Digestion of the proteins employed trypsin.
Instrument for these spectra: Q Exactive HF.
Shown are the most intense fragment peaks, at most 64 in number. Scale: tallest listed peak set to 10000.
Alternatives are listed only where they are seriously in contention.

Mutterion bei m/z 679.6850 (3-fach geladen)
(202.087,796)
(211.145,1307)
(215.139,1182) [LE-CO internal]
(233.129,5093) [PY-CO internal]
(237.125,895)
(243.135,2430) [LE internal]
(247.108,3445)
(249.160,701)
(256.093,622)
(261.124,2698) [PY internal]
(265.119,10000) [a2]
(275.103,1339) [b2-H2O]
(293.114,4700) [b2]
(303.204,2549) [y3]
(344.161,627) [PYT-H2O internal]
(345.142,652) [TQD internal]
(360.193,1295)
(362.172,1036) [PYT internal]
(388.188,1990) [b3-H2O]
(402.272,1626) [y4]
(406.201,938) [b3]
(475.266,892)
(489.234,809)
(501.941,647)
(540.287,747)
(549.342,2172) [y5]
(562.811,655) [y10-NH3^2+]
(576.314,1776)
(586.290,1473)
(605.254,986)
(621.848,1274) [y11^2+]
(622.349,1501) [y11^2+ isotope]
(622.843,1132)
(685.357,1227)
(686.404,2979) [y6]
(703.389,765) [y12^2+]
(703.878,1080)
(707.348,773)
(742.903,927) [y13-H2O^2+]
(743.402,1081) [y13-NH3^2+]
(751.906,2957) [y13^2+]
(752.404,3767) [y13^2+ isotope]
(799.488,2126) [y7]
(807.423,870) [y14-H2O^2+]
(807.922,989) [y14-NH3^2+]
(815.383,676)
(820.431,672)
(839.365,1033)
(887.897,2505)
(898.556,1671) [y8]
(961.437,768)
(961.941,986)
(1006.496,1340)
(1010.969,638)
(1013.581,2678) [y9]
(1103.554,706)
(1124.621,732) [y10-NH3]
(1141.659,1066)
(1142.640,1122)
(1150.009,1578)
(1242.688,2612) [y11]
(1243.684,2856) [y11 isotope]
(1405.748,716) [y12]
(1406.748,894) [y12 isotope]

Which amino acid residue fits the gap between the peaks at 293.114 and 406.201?
Taking the difference yields 113.087, in agreement with leucine or isoleucine (L/I), residue mass 113.084.

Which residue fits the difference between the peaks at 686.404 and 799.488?
gap=113.084; residue=leucine or isoleucine (L/I); residue mass=113.084

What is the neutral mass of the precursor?
It comes to 2036.033 Da, via (m/z − 1.00728) × 3.

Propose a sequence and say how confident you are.
1. EYLEPYTQDVLHFVGVK, probability 0.99

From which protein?
Arylphorin-like (LOC113516215, A0ABM3N0F0), residues 444 to 460.

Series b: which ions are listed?
b2 and b3.

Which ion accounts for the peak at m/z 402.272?
The identity of the m/z 402.272 peak is y4: the last 4 residues (VGVK), charge 1+.

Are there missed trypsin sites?
Missed cleavages: none.